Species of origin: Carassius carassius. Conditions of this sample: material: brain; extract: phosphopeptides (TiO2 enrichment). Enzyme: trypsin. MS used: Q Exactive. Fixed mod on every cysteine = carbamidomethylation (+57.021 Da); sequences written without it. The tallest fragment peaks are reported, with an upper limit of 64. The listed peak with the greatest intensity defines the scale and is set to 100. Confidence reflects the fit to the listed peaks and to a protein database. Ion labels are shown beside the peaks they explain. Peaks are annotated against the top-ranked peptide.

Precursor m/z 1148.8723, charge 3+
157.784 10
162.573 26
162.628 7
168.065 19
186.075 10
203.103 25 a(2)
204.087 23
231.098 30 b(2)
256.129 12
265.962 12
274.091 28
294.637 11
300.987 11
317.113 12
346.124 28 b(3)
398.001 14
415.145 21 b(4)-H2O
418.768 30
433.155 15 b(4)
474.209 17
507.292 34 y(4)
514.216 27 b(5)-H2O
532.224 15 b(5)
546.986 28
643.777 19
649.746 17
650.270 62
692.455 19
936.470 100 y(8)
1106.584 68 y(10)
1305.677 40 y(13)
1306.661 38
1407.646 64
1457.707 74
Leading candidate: TEDSVVSSDFIGDTHSSIFDAGAGISLNDNFVK
Certainty: very likely
Mods: none; Chemical formula: C149H226N38O56; Calculated mass: 3443.6005 Da; Precursor error: -1.6 ppm; Matched intensity: 42%; Bonds covered: 8 of 32; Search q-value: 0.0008; Observed mass: 3443.595 Da; Specificity: one end was not made by the enzyme; Order not shown by the fragments: T1-E2, V6-D20, A21-A23, G24-I25, S26-D29, N30-K33